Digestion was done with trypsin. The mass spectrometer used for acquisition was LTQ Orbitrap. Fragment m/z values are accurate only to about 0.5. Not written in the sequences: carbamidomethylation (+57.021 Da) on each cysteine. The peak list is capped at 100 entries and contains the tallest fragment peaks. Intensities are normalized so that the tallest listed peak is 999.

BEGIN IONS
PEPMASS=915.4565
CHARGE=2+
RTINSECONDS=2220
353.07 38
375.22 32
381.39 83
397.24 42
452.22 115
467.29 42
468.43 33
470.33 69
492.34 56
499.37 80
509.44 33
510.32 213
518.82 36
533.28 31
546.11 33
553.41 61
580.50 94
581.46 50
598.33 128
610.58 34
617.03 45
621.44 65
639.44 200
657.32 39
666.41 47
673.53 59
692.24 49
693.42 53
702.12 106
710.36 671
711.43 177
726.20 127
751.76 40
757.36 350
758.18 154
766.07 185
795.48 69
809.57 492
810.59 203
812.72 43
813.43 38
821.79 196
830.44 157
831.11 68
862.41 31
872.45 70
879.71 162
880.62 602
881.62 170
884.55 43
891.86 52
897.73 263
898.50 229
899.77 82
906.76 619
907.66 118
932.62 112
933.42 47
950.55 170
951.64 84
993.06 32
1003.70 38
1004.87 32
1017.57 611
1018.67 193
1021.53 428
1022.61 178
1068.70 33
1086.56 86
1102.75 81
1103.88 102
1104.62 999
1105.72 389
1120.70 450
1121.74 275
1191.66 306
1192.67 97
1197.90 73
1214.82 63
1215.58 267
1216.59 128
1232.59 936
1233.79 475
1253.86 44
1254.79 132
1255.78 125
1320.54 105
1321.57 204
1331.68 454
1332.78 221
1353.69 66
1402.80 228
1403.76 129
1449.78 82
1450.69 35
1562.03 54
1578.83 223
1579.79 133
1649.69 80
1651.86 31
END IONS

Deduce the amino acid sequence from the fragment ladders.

Precursor neutral mass is 1828.898 Da (m/z 915.4565, charge state 2+).

Here is the y series, read from the C-terminus and starting from water plus a proton (19.018):
y 381.39: +362.37 = a stretch that the mass alone does not identify
y 510.32: +128.93 = E
y 639.44: +129.12 = E
y 710.36: +70.92 = A
y 809.57: +99.21 = V
y 880.62: +71.05 = A
y 1017.57: +136.95 = H
y 1104.62: +87.05 = S
y 1232.59: +127.97 = K/Q
y 1331.68: +99.09 = V
y 1402.80: +71.12 = A
MH+ minus the last y ion: 427.11 = a stretch that the mass alone does not identify

b series from the N-terminal end, starting value H+ (1.007):
b 499.37: +498.36 = a stretch that the mass alone does not identify
b 598.33: +98.96 = V
b 813.43: +215.10 = perhaps K/Q + S, or N + T (order unknown)
b 950.55: +137.12 = H
b 1021.53: +70.98 = A
b 1120.70: +99.17 = V
b 1191.66: +70.96 = A
b 1449.78: +258.12 = perhaps E + E
b 1578.83: +129.05 = E
Mass difference, last b ion to MH+ minus H2O: 233.07 = a stretch that the mass alone does not identify

So far the sequence reads [427.11]AV(K/Q)SHAVAEEE[233.07], with masses in place of the unread parts.

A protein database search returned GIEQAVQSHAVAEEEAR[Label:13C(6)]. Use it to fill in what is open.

GIEQ accounts for the 427.11 gap (calc. 427.207).
AR[Label:13C(6)] accounts for the 233.07 gap (calc. 233.158).
Peptide mass: 1828.901 Da (calculated).

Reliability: confident, 99%
Assignments:
y3: 381.39
y4: 510.32
y5: 639.44
y6: 710.36
y7: 809.57
y8: 880.62
y9: 1017.57
y9++: 509.44
y10: 1104.62
y11: 1232.59
y11++: 617.03
y12: 1331.68
y12++: 666.41
y13: 1402.80
y13++: 702.12
y14++: 766.07
y15++: 830.44
b5: 499.37
b6: 598.33
b8: 813.43
b9: 950.55
b10: 1021.53
b11: 1120.70
b12: 1191.66
b14: 1449.78
b15: 1578.83
y4-H2O: 492.34
y5-H2O: 621.44
y6-NH3: 693.42
y8-H2O: 862.41
y10-H2O: 1086.56
y11-NH3: 1215.58
b6-H2O: 580.50
b8-H2O: 795.48
b9-H2O: 932.62
b10-H2O: 1003.70
prec-H2O++: 906.76
y6 13C: 711.43
y7 13C: 810.59
y8 13C: 881.62
b9 13C: 951.64
y9 13C: 1018.67
b10 13C: 1022.61
y10 13C: 1105.72
b11 13C: 1121.74
b12 13C: 1192.67
y11-NH3 13C: 1216.59
y11 13C: 1233.79
y12 13C: 1332.78
y13 13C: 1403.76
b14 13C: 1450.69
b15 13C: 1579.79